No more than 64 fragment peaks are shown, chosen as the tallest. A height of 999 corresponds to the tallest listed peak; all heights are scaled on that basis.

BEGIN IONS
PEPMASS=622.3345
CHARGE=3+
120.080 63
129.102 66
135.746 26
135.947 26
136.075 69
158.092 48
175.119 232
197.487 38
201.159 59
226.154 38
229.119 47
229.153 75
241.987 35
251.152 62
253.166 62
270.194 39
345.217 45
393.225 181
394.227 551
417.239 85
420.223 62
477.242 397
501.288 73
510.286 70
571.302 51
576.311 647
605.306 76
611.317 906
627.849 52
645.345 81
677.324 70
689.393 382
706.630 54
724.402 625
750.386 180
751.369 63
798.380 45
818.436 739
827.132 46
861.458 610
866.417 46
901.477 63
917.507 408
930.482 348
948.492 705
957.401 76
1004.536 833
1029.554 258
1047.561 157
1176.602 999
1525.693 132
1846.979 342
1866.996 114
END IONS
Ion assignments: 175.119: y1 +R, 420.223: y4 +GST, 477.242: y5 +G, 576.311: y6 +V, 689.393: y7 +I, 818.436: y8 +E, 917.507: y9 +V, 1004.536: y10 +S, 571.302: y11++ +H, 627.849: y12++ +I, 270.194: b2 +LR, 611.317: b5 +PED, 724.402: b6 +I, 861.458: b7 +H, 948.492: b8 +S, 1047.561: b9 +V, 1176.602: b10 +E, 645.345: b11++ +I, 158.092: y1-NH3, 253.166: b2-NH3, 930.482: b8-H2O, 1029.554: b9-H2O, 229.119: int DI, 251.152: int IH
Matches:
* LRPEDIHSVEIVGGSTR - 99%
PTMs: none
Chemical formula: C79H133N25O27
Mass error: +0.7 ppm
Bonds covered: 11 of 16
Residues the ladder does not order: L1-R2, P3-D5, G14-T16

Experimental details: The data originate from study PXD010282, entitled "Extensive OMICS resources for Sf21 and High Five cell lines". Organisms in this study: Spodoptera frugiperda and Trichoplusia ni. The proteins were cleaved with trypsin. Multiply charged fragments may be listed at their singly charged m/z, since the data were charge-deconvoluted.